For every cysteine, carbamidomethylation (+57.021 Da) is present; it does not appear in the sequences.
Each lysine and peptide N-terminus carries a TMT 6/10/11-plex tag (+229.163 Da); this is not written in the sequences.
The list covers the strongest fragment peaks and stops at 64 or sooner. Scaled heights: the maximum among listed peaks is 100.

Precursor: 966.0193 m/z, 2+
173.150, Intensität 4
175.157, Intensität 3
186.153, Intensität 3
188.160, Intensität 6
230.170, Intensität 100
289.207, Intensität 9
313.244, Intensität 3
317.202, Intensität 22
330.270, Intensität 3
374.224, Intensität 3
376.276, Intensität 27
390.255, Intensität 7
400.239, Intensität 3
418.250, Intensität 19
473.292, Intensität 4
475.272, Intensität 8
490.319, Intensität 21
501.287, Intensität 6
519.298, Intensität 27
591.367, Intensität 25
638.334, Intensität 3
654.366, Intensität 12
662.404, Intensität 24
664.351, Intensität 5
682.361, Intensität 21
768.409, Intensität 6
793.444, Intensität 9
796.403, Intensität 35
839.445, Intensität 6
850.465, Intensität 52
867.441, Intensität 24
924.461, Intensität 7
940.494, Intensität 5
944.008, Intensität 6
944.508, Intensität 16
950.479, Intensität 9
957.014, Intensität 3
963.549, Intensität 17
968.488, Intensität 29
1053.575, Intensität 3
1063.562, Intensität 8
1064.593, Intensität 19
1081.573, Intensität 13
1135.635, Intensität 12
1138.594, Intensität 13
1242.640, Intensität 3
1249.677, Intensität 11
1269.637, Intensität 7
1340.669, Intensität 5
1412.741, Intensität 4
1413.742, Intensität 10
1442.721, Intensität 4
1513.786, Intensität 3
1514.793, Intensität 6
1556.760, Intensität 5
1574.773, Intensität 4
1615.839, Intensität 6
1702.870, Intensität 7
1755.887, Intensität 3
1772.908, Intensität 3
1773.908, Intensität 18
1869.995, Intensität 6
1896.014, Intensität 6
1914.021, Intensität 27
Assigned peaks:
376.276	y1 +K
490.319	y2 +N
591.367	y3 +T
662.404	y4 +A
793.444	y5 +M
850.465	y6 +G
963.549	y7 +I
1064.593	y8 +T
1135.635	y9 +A
1249.677	y10 +N
1412.741	y11 +Y
1513.786	y12 +T
317.202	b1 +S
418.250	b2 +T
519.298	b3 +T
682.361	b4 +Y
796.403	b5 +N
867.441	b6 +A
968.488	b7 +T
1081.573	b8 +I
1138.594	b9 +G
1269.637	b10 +M
1340.669	b11 +A
473.292	y2-17
400.239	b2-18
501.287	b3-18
664.351	b4-18
950.479	b7-18
1063.562	b8-18
289.207	a1
390.255	a2
654.366	a4
768.409	a5
839.445	a6
940.494	a7
1053.575	a8
957.014	precursor-18(2+)
230.170	intact tag
Assignment: STTYNATIGMATNK
Estimated confidence: 99%
Not ruled out: n/a
PTMs: only the fixed ones
Precursor error: +0.3 ppm
Observed mass: 1930.024 Da

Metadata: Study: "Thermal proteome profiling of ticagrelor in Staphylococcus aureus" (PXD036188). The biological material was derived from Staphylococcus aureus. Experimental condition: tmt mix: ticagrelor doses and temperatures (2D thermal proteome profiling). The protein sample was treated with trypsin for digestion. Source instrument: Q Exactive.